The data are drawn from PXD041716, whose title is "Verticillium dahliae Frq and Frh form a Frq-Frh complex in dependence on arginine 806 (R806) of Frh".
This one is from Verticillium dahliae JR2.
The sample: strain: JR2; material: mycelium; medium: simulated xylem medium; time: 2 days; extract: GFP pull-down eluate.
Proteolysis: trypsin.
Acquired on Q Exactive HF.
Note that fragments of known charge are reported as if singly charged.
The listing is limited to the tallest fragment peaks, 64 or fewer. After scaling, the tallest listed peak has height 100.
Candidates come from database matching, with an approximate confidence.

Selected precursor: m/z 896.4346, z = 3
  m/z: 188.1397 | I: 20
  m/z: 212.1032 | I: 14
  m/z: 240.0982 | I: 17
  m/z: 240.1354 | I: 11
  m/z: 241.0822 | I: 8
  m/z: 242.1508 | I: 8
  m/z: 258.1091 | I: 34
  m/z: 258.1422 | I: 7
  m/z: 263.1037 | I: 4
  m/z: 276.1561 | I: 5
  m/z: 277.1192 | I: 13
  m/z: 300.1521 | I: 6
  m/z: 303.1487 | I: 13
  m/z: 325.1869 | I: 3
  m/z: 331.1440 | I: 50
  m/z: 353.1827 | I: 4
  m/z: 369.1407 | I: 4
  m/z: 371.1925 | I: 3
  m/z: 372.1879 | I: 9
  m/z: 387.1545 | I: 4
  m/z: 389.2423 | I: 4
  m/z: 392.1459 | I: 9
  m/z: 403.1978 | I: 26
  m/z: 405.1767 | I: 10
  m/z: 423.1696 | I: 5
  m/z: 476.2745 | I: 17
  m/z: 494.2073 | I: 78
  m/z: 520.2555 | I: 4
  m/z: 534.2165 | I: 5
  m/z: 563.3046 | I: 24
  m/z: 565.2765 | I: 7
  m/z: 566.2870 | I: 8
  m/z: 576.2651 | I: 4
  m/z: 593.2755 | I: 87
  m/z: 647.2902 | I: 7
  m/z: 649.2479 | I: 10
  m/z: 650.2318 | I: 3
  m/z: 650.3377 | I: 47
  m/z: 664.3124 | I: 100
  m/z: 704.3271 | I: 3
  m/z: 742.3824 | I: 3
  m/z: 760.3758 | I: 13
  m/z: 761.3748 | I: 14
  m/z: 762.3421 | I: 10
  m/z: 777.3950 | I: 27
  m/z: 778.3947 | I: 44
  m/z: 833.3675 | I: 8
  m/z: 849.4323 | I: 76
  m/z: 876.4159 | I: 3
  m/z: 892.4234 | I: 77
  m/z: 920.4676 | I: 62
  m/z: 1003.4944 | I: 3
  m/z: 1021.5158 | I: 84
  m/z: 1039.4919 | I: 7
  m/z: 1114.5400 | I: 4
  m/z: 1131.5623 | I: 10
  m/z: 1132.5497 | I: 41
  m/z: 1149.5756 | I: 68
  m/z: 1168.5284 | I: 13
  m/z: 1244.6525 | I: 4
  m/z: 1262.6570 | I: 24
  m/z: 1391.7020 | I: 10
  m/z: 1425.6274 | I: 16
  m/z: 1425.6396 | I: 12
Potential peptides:
1. (cam)-LC(cam)YVALDFEQEIQTAAQSSSLEK 90%
PTMs: carbamidomethylation on the N-terminus and carbamidomethylation on C2
Calculated mass: 2686.2796 Da
Bond coverage: 20 of 22
Precursor neutral mass: 2686.282 Da
Residues the ladder does not order: L1-C2, E22-K23
Peak annotations:
  m/z: 188.1397 | I: 20 none
  m/z: 212.1032 | I: 14 none
  m/z: 240.0982 | I: 17 EQ-18 internal
  m/z: 240.1354 | I: 11 none
  m/z: 241.0822 | I: 8 none
  m/z: 242.1508 | I: 8 IQ internal
  m/z: 258.1091 | I: 34 EQ internal
  m/z: 258.1422 | I: 7 y2-18
  m/z: 263.1037 | I: 4 DF internal
  m/z: 276.1561 | I: 5 y2
  m/z: 277.1192 | I: 13 FE internal
  m/z: 300.1521 | I: 6 none
  m/z: 303.1487 | I: 13 a2
  m/z: 325.1869 | I: 3 none
  m/z: 331.1440 | I: 50 b2
  m/z: 353.1827 | I: 4 QEI-18 internal
  m/z: 369.1407 | I: 4 EQE-18 internal
  m/z: 371.1925 | I: 3 QEI internal
  m/z: 372.1879 | I: 9 QTAA internal
  m/z: 387.1545 | I: 4 EQE internal
  m/z: 389.2423 | I: 4 y3
  m/z: 392.1459 | I: 9 DFE internal
  m/z: 403.1978 | I: 26 none
  m/z: 405.1767 | I: 10 FEQ internal
  m/z: 423.1696 | I: 5 C(cam)YV internal
  m/z: 476.2745 | I: 17 y4
  m/z: 494.2073 | I: 78 b3
  m/z: 520.2555 | I: 4 none
  m/z: 534.2165 | I: 5 FEQE internal
  m/z: 563.3046 | I: 24 y5
  m/z: 565.2765 | I: 7 a4
  m/z: 566.2870 | I: 8 y11-18^2
  m/z: 576.2651 | I: 4 none
  m/z: 593.2755 | I: 87 b4
  m/z: 647.2902 | I: 7 none
  m/z: 649.2479 | I: 10 none
  m/z: 650.2318 | I: 3 none
  m/z: 650.3377 | I: 47 y6
  m/z: 664.3124 | I: 100 b5
  m/z: 704.3271 | I: 3 none
  m/z: 742.3824 | I: 3 none
  m/z: 760.3758 | I: 13 none
  m/z: 761.3748 | I: 14 y7-17
  m/z: 762.3421 | I: 10 none
  m/z: 777.3950 | I: 27 b6
  m/z: 778.3947 | I: 44 y7
  m/z: 833.3675 | I: 8 none
  m/z: 849.4323 | I: 76 y8
  m/z: 876.4159 | I: 3 none
  m/z: 892.4234 | I: 77 b7
  m/z: 920.4676 | I: 62 y9
  m/z: 1003.4944 | I: 3 none
  m/z: 1021.5158 | I: 84 y10
  m/z: 1039.4919 | I: 7 b8
  m/z: 1114.5400 | I: 4 none
  m/z: 1131.5623 | I: 10 y11-18
  m/z: 1132.5497 | I: 41 y11-17
  m/z: 1149.5756 | I: 68 y11
  m/z: 1168.5284 | I: 13 b9
  m/z: 1244.6525 | I: 4 y12-18
  m/z: 1262.6570 | I: 24 y12
  m/z: 1391.7020 | I: 10 y13
  m/z: 1425.6274 | I: 16 none
  m/z: 1425.6396 | I: 12 b11